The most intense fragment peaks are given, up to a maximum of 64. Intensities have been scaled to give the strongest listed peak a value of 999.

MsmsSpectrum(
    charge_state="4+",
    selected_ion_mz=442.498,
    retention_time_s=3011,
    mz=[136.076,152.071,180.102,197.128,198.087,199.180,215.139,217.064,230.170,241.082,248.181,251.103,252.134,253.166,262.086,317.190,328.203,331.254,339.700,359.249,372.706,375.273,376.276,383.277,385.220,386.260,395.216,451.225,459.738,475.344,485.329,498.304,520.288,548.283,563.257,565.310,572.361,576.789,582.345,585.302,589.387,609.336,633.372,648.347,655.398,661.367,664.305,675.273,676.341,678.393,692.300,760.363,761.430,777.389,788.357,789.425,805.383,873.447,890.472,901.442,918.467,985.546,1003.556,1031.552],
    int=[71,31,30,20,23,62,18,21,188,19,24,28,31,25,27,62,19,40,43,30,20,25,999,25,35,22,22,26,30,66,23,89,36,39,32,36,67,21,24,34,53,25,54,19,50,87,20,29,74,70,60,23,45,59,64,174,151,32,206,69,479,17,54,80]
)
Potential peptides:
1. LLRDYQELM[Oxidation]NVK[TMT6plex] (prob. 0.99)
Explained intensity: 69%; Backbone bonds with an ion: 9 of 11; Protein match: Keratin, type II cytoskeletal 2 epidermal (KRT2, P35908); Residues: 459-470; Organism: Homo sapiens; Residues whose order the peaks leave open: L1-R3
Matched peaks:
136.076  imm. Y
199.180  a(2)
230.170  intact tag
262.086  internal-M[Oxidation]N
359.249  y(1)-NH3
376.276  y(1)
383.277  b(3)
385.220  internal-LRD
395.216  b(6)²⁺
451.225  b(7)-NH3²⁺
459.738  b(7)²⁺
475.344  y(2)
498.304  b(4)
548.283  internal-LRDY
563.257  internal-RDYQ
572.361  y(3)-NH3
589.387  y(3)
633.372  a(5)
661.367  b(5)
761.430  a(6)
789.425  b(6)
890.472  a(7)
901.442  b(7)-NH3
918.467  b(7)
1003.556  a(8)
1031.552  b(8)

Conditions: The sample under study is from Mus musculus. Proteins were cut into peptides with trypsin. The instrument in this experiment was Orbitrap Fusion Lumos; ions were fragmented by HCD.